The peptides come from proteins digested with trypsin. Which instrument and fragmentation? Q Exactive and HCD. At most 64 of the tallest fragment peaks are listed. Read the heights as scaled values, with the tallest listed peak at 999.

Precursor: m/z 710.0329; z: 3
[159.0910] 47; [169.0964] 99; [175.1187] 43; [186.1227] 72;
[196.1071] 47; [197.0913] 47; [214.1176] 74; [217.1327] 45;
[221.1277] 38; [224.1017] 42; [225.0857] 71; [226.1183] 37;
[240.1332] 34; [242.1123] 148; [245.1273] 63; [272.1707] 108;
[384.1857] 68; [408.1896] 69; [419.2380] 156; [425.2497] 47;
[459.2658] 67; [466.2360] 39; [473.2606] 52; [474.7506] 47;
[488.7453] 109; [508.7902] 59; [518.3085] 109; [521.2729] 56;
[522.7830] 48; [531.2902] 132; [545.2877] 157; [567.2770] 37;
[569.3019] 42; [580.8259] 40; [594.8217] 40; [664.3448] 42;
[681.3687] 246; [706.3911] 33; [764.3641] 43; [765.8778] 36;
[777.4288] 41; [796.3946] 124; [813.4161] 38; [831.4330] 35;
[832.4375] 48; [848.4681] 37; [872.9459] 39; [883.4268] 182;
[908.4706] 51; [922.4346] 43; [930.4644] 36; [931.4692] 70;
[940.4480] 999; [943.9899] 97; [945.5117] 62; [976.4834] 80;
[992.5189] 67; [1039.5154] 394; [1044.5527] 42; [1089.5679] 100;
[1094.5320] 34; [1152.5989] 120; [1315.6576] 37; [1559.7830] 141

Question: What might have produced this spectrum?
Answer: [Carbamidomethyl]-SPAAGKPFYLVGSDYVFPR [fairly high, 85%]

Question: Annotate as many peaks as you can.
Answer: 169.10 internal PA, 175.12 y1, 186.12 internal GK, 214.12 a2, 217.13 internal PF-28, 224.10 b2-18, 240.13 internal PAA, 242.11 b2, 245.13 internal PF, 272.17 y2, 384.19 b4, 408.19 internal PFY, 419.24 y3, 425.25 internal PAAGK, 488.75 b9^2, 518.31 y4, 521.27 internal PFYL, 545.29 b10^2, 569.30 b6, 594.82 b11^2, 664.34 y5-17, 681.37 y5, 796.39 y6, 813.42 b8, 872.95 y15^2, 883.43 y7, 908.47 y16^2, 922.43 y8-18, 940.45 y8, 943.99 y17^2, 976.48 b9, 992.52 y18^2, 1039.52 y9, 1089.57 b10, 1152.60 y10, 1315.66 y11, 1559.78 y13

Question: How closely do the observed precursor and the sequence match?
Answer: We calculate m/z 710.0336, so the error is -1.0 ppm.

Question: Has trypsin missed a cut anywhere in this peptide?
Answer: None present.

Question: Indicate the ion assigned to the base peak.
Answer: The ion observed at m/z 940.4480 is y8. It represents the last 8 residues (GSDYVFPR), charge 1+.